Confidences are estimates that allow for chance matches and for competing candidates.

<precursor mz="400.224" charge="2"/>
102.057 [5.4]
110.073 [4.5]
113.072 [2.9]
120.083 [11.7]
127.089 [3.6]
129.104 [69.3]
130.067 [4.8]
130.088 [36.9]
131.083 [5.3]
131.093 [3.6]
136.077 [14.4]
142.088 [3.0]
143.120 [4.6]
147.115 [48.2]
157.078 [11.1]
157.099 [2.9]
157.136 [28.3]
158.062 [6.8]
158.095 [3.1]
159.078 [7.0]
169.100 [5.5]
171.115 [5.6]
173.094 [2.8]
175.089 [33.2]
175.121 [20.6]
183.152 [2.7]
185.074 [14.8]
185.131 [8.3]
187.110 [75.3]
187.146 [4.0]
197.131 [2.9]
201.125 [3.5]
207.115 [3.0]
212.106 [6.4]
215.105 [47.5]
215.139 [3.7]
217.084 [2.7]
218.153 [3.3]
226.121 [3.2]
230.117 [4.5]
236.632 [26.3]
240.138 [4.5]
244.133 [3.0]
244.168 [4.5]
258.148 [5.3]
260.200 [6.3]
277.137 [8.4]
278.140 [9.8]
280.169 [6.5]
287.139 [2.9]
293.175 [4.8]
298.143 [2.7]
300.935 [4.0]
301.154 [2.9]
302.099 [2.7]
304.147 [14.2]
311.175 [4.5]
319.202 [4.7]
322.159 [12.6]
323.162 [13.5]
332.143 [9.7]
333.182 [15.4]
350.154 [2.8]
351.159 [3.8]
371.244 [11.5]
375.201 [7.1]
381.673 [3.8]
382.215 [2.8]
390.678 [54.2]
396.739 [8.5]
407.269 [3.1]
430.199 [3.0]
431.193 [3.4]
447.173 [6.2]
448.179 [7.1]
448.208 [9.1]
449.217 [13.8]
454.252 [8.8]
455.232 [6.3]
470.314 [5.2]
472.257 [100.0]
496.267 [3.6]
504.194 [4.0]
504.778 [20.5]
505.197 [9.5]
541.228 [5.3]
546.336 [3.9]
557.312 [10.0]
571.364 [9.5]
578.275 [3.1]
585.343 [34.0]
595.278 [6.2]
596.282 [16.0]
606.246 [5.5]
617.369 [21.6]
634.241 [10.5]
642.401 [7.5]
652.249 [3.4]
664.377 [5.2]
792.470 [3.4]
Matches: {"DVLPAER": 0.95}
Mods: none
Elemental formula: C34H58N10O12
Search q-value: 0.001
Assignments: 472.26 y4, 187.11 a2, 215.11 b2, 585.34 y5, 236.63 y4++, 175.12 y1, 375.20 y3, 455.23 y4-NH3, 102.06 imm E, 293.18 y5++, 158.10 y1-NH3, 287.14 y2-NH3, 298.14 internal-PAE

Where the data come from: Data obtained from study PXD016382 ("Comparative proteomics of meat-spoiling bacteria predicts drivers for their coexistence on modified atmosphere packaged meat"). The sample: material: bacterial cells; medium: meat simulation medium; time: exponential growth phase. Cleavage enzyme: trypsin. MS2 spectra: HCD, acquired on Q Exactive HF-X.